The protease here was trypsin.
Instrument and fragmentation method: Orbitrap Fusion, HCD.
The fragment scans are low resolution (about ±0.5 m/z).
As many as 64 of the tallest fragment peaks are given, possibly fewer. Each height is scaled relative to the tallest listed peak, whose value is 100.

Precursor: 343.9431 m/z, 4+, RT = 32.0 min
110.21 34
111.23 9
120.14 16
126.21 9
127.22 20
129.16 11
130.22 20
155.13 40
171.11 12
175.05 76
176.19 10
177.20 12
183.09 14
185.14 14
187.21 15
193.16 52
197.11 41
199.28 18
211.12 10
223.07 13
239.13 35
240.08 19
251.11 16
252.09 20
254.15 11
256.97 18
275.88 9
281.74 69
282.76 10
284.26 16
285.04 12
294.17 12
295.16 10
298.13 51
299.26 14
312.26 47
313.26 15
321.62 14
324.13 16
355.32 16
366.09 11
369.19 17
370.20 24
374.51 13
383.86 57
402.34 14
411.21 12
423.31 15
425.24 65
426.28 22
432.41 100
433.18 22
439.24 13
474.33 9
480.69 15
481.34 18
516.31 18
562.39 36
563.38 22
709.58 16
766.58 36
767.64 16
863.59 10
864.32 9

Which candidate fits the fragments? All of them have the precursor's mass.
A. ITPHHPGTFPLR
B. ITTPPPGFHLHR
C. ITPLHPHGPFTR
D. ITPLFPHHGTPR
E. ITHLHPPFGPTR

Option: B; peptide: ITTPPPGFHLHR. For the b and y ions, the match counts are 4 for A, 13 for B, 11 for C, 6 for D and 5 for E.

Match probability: 99%
Identified fragments: imm H = 110.21, imm F = 120.14, y1 = 175.05, a2 = 187.21, b2-H2O = 197.11, y4 2+ = 281.74, y2 = 312.26, y6 2+ = 383.86, y3 = 425.24, y3 iso1 = 426.28, y7 2+ = 432.41, y4 = 562.39, y5 = 709.58, y6 = 766.58, y6 iso1 = 767.64, y7 = 863.59